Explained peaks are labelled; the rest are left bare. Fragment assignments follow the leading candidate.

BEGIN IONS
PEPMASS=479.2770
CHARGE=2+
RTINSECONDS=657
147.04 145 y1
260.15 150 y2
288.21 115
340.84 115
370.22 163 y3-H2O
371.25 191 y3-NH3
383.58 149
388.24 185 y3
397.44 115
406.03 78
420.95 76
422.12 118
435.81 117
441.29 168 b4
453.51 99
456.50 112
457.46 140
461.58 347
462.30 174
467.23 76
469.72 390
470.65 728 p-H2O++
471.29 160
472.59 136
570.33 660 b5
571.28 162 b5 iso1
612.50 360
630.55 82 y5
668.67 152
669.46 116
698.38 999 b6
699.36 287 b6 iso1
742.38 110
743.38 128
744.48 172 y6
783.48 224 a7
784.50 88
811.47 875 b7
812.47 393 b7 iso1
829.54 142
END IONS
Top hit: GRNLEQLK (0.99)
PTMs: none | Precursor error: -0.9 ppm | Explained intensity: 61% | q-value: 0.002 | Protein: 5-methyltetrahydropteroyltriglutamate--homocysteine methyltransferase (metE, P80877) | Taxon: Bacillus subtilis | Residues whose order the peaks leave open: G1-R2

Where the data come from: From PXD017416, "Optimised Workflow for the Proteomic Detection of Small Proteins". Sampled organism(s): Bacillus subtilis subsp. subtilis str. 168. Sample conditions: strain: 168 trp+; material: cells (intracellular proteins); extract: Lys-C digest; method: LTQ Orbitrap Elite, CID. Which fragmentation method? CID. Fragment tolerance: 0.5 m/z.